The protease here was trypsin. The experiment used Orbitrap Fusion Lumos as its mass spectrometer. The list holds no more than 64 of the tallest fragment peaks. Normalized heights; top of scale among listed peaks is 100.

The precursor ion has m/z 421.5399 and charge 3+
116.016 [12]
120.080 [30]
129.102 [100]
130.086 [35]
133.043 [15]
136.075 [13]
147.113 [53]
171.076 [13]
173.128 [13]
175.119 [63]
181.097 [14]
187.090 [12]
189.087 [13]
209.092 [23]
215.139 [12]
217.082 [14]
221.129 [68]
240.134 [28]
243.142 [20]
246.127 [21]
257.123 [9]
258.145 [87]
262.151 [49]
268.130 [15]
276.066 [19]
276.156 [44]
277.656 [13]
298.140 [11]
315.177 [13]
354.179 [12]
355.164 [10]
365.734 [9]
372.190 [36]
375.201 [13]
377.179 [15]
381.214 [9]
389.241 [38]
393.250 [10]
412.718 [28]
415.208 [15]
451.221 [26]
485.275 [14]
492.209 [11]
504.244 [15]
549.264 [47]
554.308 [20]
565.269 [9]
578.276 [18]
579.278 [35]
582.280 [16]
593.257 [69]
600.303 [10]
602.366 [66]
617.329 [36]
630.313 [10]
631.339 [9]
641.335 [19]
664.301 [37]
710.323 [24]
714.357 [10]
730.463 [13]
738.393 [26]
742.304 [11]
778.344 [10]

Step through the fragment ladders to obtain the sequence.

The precursor, m/z 421.5399 with charge state 3+, has neutral mass 1261.598 Da.

The y ions, taken from the C-terminus, build up from water plus a proton (19.018):
y1 147.113: +128.095 = K
y2 276.156: +129.043 = E
y3 389.241: +113.085 = L/I
y4 549.264: +160.023 = C(+57.02)
y5 664.301: +115.037 = D
y6 778.344: +114.043 = N
Going from the last y ion to the whole peptide (MH+): 484.26 = residues left unassigned

b ions in order from the N-terminus, measured from a proton (1.007):
b2 243.142: +242.135 = a gap that could be E + L/I, or K + N
b3 372.190: +129.048 = E
b4 485.275: +113.085 = L/I

Result: <gap 242.135>ELNDC(cam)LEK, incomplete where a mass is shown. L = Leu or Ile.

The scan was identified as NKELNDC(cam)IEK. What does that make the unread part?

The gap of 242.135 is NK, calculated 242.138.
Peptide mass: 1261.597 Da (calculated).

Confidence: secure, 99%
Fragment ions:
129.10,y1-H2O
258.15,y2-H2O
147.11,y1
549.26,y4
276.16,y2
389.24,y3
664.30,y5
372.19,b3
130.09,y1-NH3
243.14,b2
133.04,immonium C(cam)
485.28,b4
354.18,b3-H2O
778.34,y6
355.16,b3-NH3